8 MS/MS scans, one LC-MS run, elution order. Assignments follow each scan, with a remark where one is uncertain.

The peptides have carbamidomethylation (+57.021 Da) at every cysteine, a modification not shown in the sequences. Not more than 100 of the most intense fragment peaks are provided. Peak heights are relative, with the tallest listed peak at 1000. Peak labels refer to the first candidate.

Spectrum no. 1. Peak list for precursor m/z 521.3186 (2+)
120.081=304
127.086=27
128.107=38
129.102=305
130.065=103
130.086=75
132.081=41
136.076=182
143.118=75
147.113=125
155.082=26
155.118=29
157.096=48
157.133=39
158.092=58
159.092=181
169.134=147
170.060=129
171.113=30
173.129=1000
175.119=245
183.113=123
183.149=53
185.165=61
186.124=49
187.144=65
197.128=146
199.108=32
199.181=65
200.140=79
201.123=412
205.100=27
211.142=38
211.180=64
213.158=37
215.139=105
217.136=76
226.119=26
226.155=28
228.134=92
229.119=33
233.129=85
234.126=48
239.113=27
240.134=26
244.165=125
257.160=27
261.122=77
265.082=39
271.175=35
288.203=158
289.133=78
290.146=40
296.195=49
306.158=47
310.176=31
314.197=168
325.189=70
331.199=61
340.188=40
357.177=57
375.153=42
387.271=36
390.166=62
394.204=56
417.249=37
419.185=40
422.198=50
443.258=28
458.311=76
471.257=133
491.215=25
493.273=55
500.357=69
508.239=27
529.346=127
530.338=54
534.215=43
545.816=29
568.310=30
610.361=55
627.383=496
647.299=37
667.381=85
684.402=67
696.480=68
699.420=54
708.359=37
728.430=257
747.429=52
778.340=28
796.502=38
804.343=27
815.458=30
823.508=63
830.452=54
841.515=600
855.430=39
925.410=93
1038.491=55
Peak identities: 175.119 [y1], 288.203 [y2], 417.249 [y3], 627.383 [y5], 314.197 [y5^2], 728.430 [y6], 841.515 [y7], 201.123 [b2], 158.092 [y1-17], 271.175 [y2-17], 610.361 [y5-17], 823.508 [y7-18], 183.113 [b2-18], 296.195 [b3-18], 173.129 [a2], 171.113 [internal TP-28], 183.149 [internal PL-28], 185.165 [internal VL-28], 187.144 [internal LT-28], 197.128 [internal LT-18], 199.108 [internal TP], 211.142 [internal PL], 213.158 [internal VL], 215.139 [internal LT], 340.188 [internal PLE]
Top hit: TVLTPLELR
Probability correct: 0.99
Further peaks fit a co-eluting peptide: VGMTHIFMIDEDR (3+, m/z 521.91): 157.096 [b2], 290.146 [y2], 534.215 [y4], 647.299 [y5], 778.340 [y6], 925.410 [y7], 1038.491 [y8]

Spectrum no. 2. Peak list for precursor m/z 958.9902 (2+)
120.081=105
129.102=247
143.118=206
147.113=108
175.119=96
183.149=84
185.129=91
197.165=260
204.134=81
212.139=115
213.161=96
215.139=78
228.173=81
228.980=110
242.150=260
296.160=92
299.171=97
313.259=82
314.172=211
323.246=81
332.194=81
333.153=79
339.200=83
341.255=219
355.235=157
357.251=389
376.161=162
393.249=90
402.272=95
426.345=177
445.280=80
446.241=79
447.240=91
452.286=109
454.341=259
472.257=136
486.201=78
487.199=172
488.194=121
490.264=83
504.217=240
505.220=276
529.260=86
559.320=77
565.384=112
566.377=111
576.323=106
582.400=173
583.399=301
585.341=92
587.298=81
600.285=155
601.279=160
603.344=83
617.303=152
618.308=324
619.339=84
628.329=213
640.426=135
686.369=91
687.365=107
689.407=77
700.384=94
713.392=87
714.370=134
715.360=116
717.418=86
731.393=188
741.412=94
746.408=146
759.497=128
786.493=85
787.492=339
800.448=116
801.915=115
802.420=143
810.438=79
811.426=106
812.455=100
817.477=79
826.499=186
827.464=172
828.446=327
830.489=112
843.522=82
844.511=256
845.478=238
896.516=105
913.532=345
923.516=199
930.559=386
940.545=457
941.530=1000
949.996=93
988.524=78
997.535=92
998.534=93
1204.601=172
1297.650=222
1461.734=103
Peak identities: 147.113 [y1], 204.134 [y2], 332.194 [y3], 445.280 [y4], 576.323 [y5], 689.407 [y6], 988.524 [y9], 1204.601 [y11], 1461.734 [y14], 802.420 [y16^2], 314.172 [b3], 713.392 [b8], 129.102 [y1-18], 800.448 [y7-17], 296.160 [b3-18], 215.139 [a2], 949.996 [precursor-18^2]
Top hit: ELAAAGSISENGQLMIQGK
Probability correct: 0.90

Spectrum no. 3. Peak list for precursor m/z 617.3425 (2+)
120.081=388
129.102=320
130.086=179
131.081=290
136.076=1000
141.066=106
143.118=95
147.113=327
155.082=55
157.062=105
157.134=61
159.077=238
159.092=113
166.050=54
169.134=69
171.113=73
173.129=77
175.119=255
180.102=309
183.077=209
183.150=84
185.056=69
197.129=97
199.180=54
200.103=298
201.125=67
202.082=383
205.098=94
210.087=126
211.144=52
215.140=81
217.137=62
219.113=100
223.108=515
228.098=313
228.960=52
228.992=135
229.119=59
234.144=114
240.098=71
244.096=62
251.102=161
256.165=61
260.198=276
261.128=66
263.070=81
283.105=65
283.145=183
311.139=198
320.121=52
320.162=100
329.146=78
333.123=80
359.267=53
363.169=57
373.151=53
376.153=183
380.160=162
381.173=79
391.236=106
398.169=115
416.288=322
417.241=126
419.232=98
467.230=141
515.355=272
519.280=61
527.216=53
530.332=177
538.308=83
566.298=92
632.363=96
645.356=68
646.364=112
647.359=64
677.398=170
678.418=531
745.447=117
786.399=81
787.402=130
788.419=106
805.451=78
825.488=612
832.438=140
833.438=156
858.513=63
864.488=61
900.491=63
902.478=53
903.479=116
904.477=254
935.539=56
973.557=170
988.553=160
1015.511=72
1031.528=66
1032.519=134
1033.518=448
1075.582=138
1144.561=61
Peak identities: 147.113 [y1], 234.144 [y2], 519.280 [y5], 632.363 [y6], 745.447 [y7], 973.557 [y9], 261.128 [b2], 376.153 [b3], 129.102 [y1-18], 130.086 [y1-17], 197.129 [b2-64]
Top hit: IM[+15.9949]DIIIDAVSK
Probability correct: 0.90
Further peaks fit a co-eluting peptide: ASSYFYVGVIK (2+, m/z 617.33): 159.077 [b2], 260.198 [y2], 359.267 [y3], 416.288 [y4], 515.355 [y5], 678.418 [y6], 825.488 [y7], 988.553 [y8], 1075.582 [y9]

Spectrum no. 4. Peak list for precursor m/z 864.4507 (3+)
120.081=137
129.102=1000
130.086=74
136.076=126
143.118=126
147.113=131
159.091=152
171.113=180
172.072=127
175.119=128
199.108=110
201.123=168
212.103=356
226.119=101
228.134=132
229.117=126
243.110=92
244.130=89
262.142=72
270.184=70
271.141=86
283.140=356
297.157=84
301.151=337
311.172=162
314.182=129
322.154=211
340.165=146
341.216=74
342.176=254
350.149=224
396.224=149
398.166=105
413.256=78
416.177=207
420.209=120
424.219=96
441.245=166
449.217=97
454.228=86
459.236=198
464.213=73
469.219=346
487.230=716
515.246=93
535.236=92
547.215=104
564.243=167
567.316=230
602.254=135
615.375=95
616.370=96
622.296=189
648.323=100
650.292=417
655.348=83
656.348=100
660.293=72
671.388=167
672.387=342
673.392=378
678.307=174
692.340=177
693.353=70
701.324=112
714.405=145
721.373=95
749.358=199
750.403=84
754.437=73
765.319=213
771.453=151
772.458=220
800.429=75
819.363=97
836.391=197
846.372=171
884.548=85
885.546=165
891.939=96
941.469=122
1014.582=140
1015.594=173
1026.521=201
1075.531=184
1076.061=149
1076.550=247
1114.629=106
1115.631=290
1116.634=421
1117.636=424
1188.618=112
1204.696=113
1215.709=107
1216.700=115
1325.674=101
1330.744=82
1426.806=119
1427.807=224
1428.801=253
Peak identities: 147.113 [y1], 262.142 [y2], 420.209 [y4], 535.236 [y5], 648.323 [y6], 1075.531 [y11], 1188.618 [y12], 1325.674 [y13], 891.939 [y18^2], 941.469 [y19^2], 1026.521 [y21^2], 1076.061 [y22^2], 171.113 [b2], 228.134 [b3], 342.176 [b4], 441.245 [b5], 129.102 [y1-18], 130.086 [y1-17], 244.130 [y2-18], 424.219 [b5-17], 750.403 [b16-17^2], 143.118 [a2], 314.182 [a4]
Top hit: VAGNVVGIVANNSAHLGAAIDIDASDK
Probability correct: 0.99

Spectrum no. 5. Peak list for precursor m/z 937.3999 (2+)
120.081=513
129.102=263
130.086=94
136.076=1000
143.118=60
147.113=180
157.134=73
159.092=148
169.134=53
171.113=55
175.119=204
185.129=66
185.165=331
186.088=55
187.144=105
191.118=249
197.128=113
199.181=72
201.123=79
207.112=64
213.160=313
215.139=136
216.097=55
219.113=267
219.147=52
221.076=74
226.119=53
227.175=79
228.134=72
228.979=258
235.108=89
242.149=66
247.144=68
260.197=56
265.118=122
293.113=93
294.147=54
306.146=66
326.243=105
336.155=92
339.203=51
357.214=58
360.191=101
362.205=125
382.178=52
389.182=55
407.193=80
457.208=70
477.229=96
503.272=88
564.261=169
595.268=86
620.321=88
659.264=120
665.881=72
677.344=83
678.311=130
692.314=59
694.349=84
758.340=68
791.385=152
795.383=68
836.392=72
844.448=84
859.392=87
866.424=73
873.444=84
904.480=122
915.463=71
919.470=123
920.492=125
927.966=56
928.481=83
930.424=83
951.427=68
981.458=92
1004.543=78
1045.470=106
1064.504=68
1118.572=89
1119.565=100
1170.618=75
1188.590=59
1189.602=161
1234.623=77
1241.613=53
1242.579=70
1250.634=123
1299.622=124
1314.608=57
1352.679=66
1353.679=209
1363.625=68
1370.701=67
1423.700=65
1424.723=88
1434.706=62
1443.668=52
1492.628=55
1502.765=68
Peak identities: 147.113 [y1], 294.147 [y2], 457.208 [y3], 659.264 [y5], 758.340 [y6], 859.392 [y7], 930.424 [y8], 1045.470 [y9], 1492.628 [y13], 219.113 [b2], 382.178 [b3], 129.102 [y1-18], 130.086 [y1-17], 595.268 [y5-64], 866.424 [y8-64], 981.458 [y9-64], 191.118 [a2], 120.081 [imm. F], 136.076 [imm. Y]
Top hit: AFYEGNFDATVSDYM[+15.9949]K
Probability correct: 0.99

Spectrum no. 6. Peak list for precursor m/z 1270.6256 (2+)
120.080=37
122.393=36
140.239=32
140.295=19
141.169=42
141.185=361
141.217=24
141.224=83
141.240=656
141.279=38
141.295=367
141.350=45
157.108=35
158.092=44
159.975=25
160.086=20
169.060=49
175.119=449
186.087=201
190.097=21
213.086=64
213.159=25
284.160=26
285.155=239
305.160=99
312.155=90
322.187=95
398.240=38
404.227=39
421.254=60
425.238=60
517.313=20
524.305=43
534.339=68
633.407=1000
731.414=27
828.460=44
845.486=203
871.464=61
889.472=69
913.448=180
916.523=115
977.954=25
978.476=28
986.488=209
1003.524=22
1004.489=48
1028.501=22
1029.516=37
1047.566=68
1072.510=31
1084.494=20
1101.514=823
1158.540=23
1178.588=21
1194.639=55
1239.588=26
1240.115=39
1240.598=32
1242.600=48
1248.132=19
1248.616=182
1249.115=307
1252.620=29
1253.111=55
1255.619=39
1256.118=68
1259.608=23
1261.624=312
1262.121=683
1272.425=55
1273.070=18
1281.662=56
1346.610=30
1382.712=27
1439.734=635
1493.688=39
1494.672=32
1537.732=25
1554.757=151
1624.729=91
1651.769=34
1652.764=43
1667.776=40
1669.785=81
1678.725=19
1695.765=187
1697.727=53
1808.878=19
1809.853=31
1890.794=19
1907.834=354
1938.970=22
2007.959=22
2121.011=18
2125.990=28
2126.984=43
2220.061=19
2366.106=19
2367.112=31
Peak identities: 175.119 [y1], 322.187 [y2], 421.254 [y3], 534.339 [y4], 633.407 [y5], 845.486 [y7], 916.523 [y8], 1047.566 [y9], 1194.639 [y10], 1281.662 [y11], 1554.757 [y14], 1669.785 [y15], 913.448 [y16^2], 1028.501 [y18^2], 186.087 [b2], 285.155 [b3], 398.240 [b4], 871.464 [b8], 986.488 [b9], 1346.610 [b13], 1493.688 [b14], 1624.729 [b15], 1695.765 [b16], 1907.834 [b18], 2366.106 [b22], 157.108 [y1-18], 305.160 [y2-17], 404.227 [y3-17], 517.313 [y4-17], 731.414 [y6-17], 828.460 [y7-17], 1537.732 [y14-17], 1651.769 [y15-18], 1652.764 [y15-17], 1808.878 [y16-17], 2125.990 [y19-17], 169.060 [b2-17], 1678.725 [b16-17], 1890.794 [b18-17], 1101.514 [b21-17^2], 158.092 [a2], 1667.776 [a16], 1261.624 [precursor-18^2], 1262.121 [precursor-17^2], 213.086 [internal PD], 213.159 [internal VI], 312.155 [internal PDV], 425.238 [internal PDVL], 524.305 [internal PDVLV], 120.080 [imm. F], 2126.984 [y19-17+i], 2367.112 [b22+i]
Top hit: GQVISTERDEGSSFMAPDVLVFR
Probability correct: 0.65
Other possibilities: GQVISTEREDGSSFMAPDVLVFR (0.10); none of these (0.25)
Two adjacent residues could be the other way round.

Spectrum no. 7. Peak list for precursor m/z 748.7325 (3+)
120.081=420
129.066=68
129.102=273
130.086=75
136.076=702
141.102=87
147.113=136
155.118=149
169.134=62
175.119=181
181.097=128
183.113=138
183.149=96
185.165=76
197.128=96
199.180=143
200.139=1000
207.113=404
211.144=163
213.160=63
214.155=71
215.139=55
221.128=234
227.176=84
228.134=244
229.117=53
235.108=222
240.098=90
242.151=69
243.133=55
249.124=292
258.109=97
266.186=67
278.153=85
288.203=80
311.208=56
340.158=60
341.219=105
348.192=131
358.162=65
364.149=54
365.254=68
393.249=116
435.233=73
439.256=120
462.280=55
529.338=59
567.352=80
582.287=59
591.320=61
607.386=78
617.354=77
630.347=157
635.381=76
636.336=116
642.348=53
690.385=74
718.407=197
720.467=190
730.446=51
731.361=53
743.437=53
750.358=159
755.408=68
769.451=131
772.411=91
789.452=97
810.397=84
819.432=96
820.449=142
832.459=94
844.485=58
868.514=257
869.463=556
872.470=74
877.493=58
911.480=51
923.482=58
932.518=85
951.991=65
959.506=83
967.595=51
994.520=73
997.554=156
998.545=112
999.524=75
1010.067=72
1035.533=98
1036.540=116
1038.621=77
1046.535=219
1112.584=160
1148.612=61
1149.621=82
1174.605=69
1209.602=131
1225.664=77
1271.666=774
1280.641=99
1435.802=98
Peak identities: 175.119 [y1], 772.411 [y7], 869.463 [y8], 435.233 [y8^2], 997.554 [y9], 1112.584 [y10], 1225.664 [y11], 1435.802 [y13], 718.407 [y13^2], 820.449 [y15^2], 235.108 [b2], 364.149 [b3], 1035.533 [b19^2], 932.518 [y17-17^2], 207.113 [a2], 439.256 [internal PLID], 567.352 [internal PLIDK], 120.081 [imm. F], 136.076 [imm. Y]
Top hit: AYEQIGFPLIDKPPIGSWGR
Probability correct: 0.99

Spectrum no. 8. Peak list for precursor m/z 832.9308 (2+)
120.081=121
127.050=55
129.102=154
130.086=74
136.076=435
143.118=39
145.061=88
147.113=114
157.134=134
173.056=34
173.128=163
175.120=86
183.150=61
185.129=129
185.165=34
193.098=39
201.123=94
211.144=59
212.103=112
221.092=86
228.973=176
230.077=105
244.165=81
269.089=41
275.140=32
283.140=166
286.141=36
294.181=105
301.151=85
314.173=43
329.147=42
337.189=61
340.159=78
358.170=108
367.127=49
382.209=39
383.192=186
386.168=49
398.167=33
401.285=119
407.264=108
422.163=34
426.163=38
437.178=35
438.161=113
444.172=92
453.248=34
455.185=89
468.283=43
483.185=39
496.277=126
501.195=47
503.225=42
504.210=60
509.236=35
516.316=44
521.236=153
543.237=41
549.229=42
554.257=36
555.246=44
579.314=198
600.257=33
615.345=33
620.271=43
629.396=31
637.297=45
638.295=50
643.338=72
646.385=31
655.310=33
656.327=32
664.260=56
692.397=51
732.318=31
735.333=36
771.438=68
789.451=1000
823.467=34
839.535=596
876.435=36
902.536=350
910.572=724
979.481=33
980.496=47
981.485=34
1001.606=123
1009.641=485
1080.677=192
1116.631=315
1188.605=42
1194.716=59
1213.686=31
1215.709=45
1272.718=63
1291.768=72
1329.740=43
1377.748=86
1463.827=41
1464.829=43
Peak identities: 147.113 [y1], 294.181 [y2], 407.264 [y3], 579.314 [y5], 692.397 [y6], 789.451 [y7], 902.536 [y8], 1001.606 [y9], 1116.631 [y10], 1215.709 [y11], 1272.718 [y12], 1329.740 [y13], 221.092 [b2], 549.229 [b6], 664.260 [b7], 129.102 [y1-18], 130.086 [y1-17], 771.438 [y7-18], 193.098 [a2], 521.236 [a6], 230.077 [internal GDG], 286.141 [internal IGD], 314.173 [internal VDV], 329.147 [internal DGGV], 383.192 [internal PIGD], 496.277 [internal PIGDL], 120.081 [imm. F], 136.076 [imm. Y]
Top hit: YGDGGVDVLPIGDLFK
Probability correct: 0.99
Further peaks fit a co-eluting peptide: SLDGPNAVAPLLDLIR (2+, m/z 832.47): 175.120 [y1], 201.123 [b2], 401.285 [y3], 516.316 [y4], 629.396 [y5], 655.310 [b7], 839.535 [y7], 910.572 [y8], 1009.641 [y9], 1080.677 [y10], 1194.716 [y11], 1291.768 [y12], 1463.827 [y14]

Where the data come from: Digestion: trypsin. These are HCD spectra acquired on Orbitrap Exploris 480.